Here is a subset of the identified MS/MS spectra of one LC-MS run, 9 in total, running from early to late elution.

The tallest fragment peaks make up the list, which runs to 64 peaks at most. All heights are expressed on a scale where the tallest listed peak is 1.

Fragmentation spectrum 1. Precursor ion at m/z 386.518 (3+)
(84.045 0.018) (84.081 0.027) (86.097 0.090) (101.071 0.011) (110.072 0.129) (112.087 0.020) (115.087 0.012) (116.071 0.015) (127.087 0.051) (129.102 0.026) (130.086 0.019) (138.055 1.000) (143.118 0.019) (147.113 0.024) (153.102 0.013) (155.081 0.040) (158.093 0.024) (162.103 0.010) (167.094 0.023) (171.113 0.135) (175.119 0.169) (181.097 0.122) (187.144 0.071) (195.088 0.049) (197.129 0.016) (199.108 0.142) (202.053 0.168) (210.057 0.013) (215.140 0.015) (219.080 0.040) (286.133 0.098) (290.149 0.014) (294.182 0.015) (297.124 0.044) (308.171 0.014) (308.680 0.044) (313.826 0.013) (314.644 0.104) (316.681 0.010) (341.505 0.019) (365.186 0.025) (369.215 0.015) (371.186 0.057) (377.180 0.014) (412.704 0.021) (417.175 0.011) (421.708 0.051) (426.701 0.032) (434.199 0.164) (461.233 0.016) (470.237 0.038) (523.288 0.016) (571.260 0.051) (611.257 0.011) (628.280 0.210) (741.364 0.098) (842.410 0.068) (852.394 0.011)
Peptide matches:
1. AM[+15.9949]PTIGHGSDR	99%
Modified residues: oxidation on M2
Chemical formula: C46H76N16O17S
Bond coverage: 9 of 10
Order not fixed by the main ion series: A1-M2
Marked peaks: 86.097 imm L/I, 110.072 imm H, 112.087 imm R-NH3, 155.081 b2-CH4SO, 158.093 y1-NH3, 175.119 y1, 219.080 b2, 286.133 y5 2+, 290.149 y2, 308.171 int. IGH, 313.826 y9 3+, 314.644 y6 2+, 365.186 parent-CH4SO 3+, 369.215 int. PTIG, 371.186 y7 2+, 377.180 y3, 412.704 y8-H2O 2+, 417.175 b4, 421.708 y8 2+, 434.199 y4, 461.233 y9-H2O 2+, 470.237 y9 2+, 523.288 b6-CH4SO, 571.260 y5, 611.257 y6-NH3, 628.280 y6, 741.364 y7, 842.410 y8

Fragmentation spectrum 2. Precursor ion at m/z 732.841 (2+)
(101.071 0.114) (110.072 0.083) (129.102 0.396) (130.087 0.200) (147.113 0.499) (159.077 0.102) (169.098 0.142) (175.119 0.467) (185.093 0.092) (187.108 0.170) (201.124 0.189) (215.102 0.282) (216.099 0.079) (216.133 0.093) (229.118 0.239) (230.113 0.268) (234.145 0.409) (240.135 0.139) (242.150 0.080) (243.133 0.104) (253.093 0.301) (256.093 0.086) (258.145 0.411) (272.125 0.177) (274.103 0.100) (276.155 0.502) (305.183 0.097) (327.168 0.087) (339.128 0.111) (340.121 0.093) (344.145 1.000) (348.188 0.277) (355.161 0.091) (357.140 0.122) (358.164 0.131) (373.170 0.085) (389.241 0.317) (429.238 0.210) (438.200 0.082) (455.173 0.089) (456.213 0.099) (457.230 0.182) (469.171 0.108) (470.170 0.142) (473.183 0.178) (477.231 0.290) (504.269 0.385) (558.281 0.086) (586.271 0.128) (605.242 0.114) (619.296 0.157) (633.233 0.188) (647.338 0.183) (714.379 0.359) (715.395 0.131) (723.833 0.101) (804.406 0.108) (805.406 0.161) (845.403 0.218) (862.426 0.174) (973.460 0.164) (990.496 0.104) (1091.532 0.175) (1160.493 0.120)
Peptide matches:
1. RANEEWGTSEASK	90%
Modified residues: none
Chemical formula: C60H93N19O24
Bond coverage: 3 of 12
Order not fixed by the main ion series: R1-E10
Marked peaks: 129.102 y1-H2O, 130.087 y1-NH3, 147.113 y1, 216.133 y2-H2O, 234.145 y2, 305.183 y3, 723.833 parent-H2O 2+, 1160.493 b10
Further peaks fit a co-eluting peptide: VDGTTQQSGIENSK, 2+, precursor 732.35. Ions: 215.102 b2, 272.125 b3, 348.188 y3, 373.170 b4, 477.231 y4, 647.338 y6, 862.426 y8, 1091.532 y10

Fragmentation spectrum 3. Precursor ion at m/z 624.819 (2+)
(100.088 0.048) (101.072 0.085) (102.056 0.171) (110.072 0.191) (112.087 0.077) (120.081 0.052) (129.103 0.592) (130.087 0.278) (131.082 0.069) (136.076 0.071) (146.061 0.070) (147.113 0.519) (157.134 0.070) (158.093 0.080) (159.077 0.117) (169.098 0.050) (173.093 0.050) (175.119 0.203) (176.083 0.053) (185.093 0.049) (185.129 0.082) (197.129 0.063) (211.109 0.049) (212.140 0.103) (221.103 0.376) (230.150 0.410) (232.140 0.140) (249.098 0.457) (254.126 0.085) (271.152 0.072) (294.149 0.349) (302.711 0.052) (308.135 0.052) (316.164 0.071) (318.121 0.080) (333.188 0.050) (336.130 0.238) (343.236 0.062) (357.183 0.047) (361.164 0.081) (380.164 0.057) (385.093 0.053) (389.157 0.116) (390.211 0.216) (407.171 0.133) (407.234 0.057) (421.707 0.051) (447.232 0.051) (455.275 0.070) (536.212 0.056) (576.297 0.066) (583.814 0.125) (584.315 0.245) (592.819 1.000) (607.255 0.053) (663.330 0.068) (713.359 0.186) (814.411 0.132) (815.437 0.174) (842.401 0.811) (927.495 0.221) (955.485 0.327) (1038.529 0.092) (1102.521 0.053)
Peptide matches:
1. NRALEEEIM[+15.9949]K	99%
Modified residues: oxidation on M9
Chemical formula: C51H89N15O19S
Bond coverage: 7 of 9
Order not fixed by the main ion series: N1-R2, A3-L4
Marked peaks: 102.056 imm E, 112.087 imm R-NH3, 129.103 y1-H2O, 130.087 y1-NH3, 147.113 y1, 230.150 y2-CH4SO, 254.126 b2-NH3, 271.152 b2, 294.149 y2, 343.236 y3-CH4SO, 357.183 b6 2+, 407.234 y3, 421.707 b7 2+, 455.275 b4, 584.315 b5, 592.819 parent-CH4SO 2+, 713.359 b6, 814.411 a7, 842.401 b7, 927.495 a8, 955.485 b8, 1038.529 b9-CH4SO, 1102.521 b9

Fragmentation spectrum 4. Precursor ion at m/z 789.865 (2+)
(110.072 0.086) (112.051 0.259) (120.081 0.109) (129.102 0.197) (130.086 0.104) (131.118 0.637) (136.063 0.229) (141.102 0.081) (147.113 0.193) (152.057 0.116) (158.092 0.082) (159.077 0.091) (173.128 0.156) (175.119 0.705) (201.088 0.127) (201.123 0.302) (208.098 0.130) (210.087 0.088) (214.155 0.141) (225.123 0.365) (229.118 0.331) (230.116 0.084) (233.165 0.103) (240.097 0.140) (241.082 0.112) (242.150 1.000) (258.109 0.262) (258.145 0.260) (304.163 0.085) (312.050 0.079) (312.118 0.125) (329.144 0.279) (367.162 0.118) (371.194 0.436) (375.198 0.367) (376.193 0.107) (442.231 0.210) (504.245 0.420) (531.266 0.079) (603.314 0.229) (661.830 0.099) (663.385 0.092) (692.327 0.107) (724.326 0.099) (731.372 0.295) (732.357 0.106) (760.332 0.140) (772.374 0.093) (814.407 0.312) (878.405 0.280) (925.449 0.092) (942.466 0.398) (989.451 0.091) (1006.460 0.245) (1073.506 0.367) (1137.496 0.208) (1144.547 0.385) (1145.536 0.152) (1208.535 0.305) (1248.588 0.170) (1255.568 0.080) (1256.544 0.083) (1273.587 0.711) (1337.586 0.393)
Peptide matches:
1. IQEAMQM[+15.9949]QVEAER	99%
Modified residues: oxidation on M7
Chemical formula: C63H107N19O24S2
Bond coverage: 11 of 12
Order not fixed by the main ion series: I1-Q2
Marked peaks: 158.092 y1-NH3, 175.119 y1, 201.088 int. EA, 201.123 int. VE-CO, 214.155 a2, 225.123 b2-NH3, 229.118 int. VE, 230.116 int. QE-CO, 240.097 int. QE-H2O, 242.150 b2, 258.109 int. QE, 304.163 y2, 329.144 int. QEA, 371.194 b3, 375.198 y3, 442.231 b4, 504.245 y4, 603.314 y5, 724.326 y12-H2O 2+, 731.372 y6, 814.407 y7-CH4SO, 878.405 y7, 942.466 y8-CH4SO, 989.451 y8-NH3, 1006.460 y8, 1073.506 y9-CH4SO, 1137.496 y9, 1144.547 y10-CH4SO, 1208.535 y10, 1273.587 y11-CH4SO, 1337.586 y11

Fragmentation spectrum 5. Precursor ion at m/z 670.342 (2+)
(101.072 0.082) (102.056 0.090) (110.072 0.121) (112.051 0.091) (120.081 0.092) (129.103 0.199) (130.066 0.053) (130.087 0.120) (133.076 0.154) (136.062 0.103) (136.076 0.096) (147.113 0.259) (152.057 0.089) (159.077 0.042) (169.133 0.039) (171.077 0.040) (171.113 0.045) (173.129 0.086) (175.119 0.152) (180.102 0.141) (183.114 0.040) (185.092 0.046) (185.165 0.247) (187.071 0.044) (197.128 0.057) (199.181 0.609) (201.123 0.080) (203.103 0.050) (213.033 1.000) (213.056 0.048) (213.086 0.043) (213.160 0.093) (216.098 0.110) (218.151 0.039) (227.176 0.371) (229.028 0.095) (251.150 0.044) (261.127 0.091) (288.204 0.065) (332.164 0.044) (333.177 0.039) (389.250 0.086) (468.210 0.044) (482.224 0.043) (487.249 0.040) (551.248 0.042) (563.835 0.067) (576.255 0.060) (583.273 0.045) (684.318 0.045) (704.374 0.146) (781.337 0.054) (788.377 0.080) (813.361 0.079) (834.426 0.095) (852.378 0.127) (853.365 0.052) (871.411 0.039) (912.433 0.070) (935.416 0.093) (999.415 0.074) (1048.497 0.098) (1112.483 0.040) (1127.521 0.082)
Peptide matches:
1. LVSQVETTYGDK	99%
Modified residues: none
Chemical formula: C58H94N14O22
Bond coverage: 7 of 11
Order not fixed by the main ion series: L1-V2, S3-Q4, Y9-D11
Marked peaks: 101.072 imm Q, 102.056 imm E, 129.103 y1-H2O, 130.087 y1-NH3, 136.076 imm Y, 147.113 y1, 185.165 a2, 213.160 b2, 482.224 y4, 583.273 y5, 684.318 y6, 813.361 y7, 912.433 y8, 1127.521 y10

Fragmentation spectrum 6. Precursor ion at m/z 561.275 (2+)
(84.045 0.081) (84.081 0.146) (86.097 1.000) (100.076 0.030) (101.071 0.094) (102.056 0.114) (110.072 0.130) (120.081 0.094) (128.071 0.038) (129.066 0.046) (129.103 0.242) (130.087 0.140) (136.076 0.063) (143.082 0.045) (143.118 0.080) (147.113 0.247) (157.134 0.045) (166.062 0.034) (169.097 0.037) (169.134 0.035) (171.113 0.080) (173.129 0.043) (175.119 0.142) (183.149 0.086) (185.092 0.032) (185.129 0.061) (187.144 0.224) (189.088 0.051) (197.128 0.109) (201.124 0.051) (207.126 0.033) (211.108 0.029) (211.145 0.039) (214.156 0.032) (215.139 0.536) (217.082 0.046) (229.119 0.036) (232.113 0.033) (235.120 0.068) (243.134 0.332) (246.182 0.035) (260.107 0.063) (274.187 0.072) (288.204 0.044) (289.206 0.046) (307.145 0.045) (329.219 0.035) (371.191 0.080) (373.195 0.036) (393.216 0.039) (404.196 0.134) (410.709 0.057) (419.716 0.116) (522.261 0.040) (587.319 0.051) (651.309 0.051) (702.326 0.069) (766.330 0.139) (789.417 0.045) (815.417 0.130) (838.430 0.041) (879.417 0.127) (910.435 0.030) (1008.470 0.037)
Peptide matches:
1. LEIDEEM[+15.9949]VK	99%
Modified residues: oxidation on M7
Chemical formula: C47H80N10O19S
Bond coverage: 8 of 8
Order not fixed by the main ion series: none
Marked peaks: 84.045 imm E-H2O, 84.081 imm K-NH3, 86.097 imm L/I, 102.056 imm E, 129.103 y1-H2O, 130.087 y1-NH3, 147.113 y1, 201.124 int. ID-CO, 215.139 a2, 229.119 int. ID, 243.134 b2, 246.182 y2, 329.219 y3-CH4SO, 393.216 y3, 522.261 y4, 651.309 y5, 766.330 y6, 815.417 y7-CH4SO, 879.417 y7, 1008.470 y8

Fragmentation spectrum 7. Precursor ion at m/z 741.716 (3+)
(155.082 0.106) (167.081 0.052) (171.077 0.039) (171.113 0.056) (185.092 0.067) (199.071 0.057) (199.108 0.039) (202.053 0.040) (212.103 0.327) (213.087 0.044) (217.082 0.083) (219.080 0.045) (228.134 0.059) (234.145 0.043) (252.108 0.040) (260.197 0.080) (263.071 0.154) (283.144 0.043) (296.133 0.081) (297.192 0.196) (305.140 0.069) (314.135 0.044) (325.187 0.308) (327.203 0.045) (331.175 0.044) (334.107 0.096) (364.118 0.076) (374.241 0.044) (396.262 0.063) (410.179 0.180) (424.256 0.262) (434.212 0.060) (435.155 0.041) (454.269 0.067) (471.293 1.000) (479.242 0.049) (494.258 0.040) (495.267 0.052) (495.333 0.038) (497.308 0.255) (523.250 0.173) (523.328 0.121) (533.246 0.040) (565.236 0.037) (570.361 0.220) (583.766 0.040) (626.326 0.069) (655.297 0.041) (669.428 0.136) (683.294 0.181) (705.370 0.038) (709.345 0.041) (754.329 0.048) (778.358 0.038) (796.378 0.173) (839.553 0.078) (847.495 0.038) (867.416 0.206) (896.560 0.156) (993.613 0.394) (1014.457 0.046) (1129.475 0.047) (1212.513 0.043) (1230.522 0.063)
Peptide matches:
1. ASHNIC[+57.0215]LAM[+15.9949]DTPGGLVVPNIK	99%
Modified residues: carbamidomethylation on C6 and oxidation on M9
Chemical formula: C95H159N27O30S2
Bond coverage: 14 of 20
Order not fixed by the main ion series: A1-H3, I5-C6, G13-L15, I20-K21
Marked peaks: 155.082 int. PG, 171.113 int. GL, 199.071 int. DT-H2O, 199.108 int. TP, 212.103 int. PN, 217.082 int. DT, 219.080 int. AM[+15.9949], 228.134 int. NI, 252.108 int. HN, 260.197 y2, 263.071 int. M[+15.9949]D, 296.133 b3, 314.135 int. DTP, 325.187 int. PNI, 327.203 int. GGLV, 334.107 int. AM[+15.9949]D, 364.118 int. M[+15.9949]DT, 374.241 y3, 410.179 b4, 424.256 int. VPNI, 434.212 b8 2+, 435.155 int. AM[+15.9949]DT, 454.269 y4-NH3, 471.293 y4, 497.308 y10 2+, 523.328 int. PGGLVV, 565.236 b10 2+, 570.361 y5, 655.297 a6, 669.428 y6, 683.294 b6, 705.370 y14-H2O 2+, 778.358 b7-H2O, 796.378 b7, 867.416 b8, 896.560 y9, 993.613 y10, 1014.457 b9, 1129.475 b10, 1212.513 b11-H2O, 1230.522 b11

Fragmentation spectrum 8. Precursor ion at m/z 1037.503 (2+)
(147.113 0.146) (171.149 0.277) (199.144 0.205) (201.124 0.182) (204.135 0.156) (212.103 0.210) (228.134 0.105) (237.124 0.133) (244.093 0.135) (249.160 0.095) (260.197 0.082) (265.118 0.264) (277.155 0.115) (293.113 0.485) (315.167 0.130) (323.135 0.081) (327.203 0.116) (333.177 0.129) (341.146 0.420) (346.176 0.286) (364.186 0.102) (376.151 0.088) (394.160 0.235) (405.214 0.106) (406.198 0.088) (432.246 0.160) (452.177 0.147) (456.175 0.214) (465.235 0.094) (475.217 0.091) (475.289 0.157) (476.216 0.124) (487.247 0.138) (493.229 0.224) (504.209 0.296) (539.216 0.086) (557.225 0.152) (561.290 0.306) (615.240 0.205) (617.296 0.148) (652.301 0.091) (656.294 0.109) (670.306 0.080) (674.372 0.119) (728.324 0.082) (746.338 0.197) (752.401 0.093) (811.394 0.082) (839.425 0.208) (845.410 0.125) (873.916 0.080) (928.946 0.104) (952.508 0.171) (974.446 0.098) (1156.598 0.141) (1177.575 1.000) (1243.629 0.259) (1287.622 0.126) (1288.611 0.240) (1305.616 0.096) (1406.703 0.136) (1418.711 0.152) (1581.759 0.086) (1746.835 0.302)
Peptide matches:
1. VTYEYLQPENYIEVEGK	99%
Modified residues: none
Chemical formula: C95H140N20O32
Bond coverage: 11 of 16
Order not fixed by the main ion series: V1-T2, L6-Q7, P8-Y11
Marked peaks: 147.113 y1, 201.124 b2, 204.135 y2, 315.167 y3-H2O, 323.135 int. PEN-H2O, 333.177 y3, 341.146 int. PEN, 346.176 b3-H2O, 364.186 b3, 376.151 int. TYE-H2O, 394.160 int. TYE, 405.214 int. YLQ, 406.198 int. EYL, 432.246 y4, 456.175 int. YEY, 465.235 a4, 475.217 b4-H2O, 493.229 b4, 504.209 int. PENY, 557.225 int. TYEY, 561.290 y5, 617.296 int. PENYI, 656.294 b5, 674.372 y6, 746.338 int. PENYIE, 1177.575 y10, 1287.622 y11-H2O, 1288.611 y11-NH3, 1418.711 y12

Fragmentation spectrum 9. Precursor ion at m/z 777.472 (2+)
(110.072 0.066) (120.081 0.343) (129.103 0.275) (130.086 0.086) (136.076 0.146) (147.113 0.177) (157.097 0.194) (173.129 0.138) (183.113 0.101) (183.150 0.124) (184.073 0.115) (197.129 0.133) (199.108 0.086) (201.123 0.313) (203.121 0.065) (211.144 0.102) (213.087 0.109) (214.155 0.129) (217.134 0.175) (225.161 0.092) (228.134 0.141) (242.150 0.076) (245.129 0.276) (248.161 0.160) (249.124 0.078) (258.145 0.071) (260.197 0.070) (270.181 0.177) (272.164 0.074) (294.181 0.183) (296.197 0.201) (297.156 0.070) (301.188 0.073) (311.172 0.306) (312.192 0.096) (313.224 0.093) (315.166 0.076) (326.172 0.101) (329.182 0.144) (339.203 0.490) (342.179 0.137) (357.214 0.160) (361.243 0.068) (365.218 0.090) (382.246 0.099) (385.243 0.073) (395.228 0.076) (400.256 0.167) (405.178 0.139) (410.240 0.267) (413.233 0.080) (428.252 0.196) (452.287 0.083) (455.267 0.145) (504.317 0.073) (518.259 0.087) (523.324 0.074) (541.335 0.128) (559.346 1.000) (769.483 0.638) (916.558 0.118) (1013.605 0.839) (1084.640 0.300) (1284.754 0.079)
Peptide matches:
1. GVISLAPFPLPTITK	99%
Modified residues: none
Chemical formula: C75H124N16O19
Bond coverage: 11 of 14
Order not fixed by the main ion series: G1-V2, P9-L10, P11-T12
Marked peaks: 120.081 imm F, 129.103 a2, 130.086 y1-NH3, 147.113 y1, 157.097 b2, 173.129 int. IS-CO, 183.113 int. IS-H2O, 183.150 int. PL-CO, 199.108 int. PT, 201.123 int. IS, 211.144 int. PL, 217.134 int. PF-CO, 245.129 int. PF, 248.161 y2, 270.181 b3, 294.181 int. LPT-H2O, 312.192 int. LPT, 339.203 b4-H2O, 342.179 int. PFP, 357.214 b4, 361.243 y3, 385.243 y7 2+, 452.287 b5-H2O, 455.267 int. PFPL, 523.324 b6-H2O, 541.335 b6, 559.346 y5, 769.483 y7, 916.558 y8, 1013.605 y9, 1084.640 y10, 1284.754 y12

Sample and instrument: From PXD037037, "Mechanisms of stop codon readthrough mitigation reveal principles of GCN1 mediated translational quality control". The study covers Caenorhabditis elegans and Homo sapiens. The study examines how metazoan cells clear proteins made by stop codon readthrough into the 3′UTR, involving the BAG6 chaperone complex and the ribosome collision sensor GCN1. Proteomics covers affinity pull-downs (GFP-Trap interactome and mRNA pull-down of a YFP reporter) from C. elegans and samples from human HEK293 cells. Protein digestion was performed with trypsin. Run on Q Exactive HF, fragmented with HCD.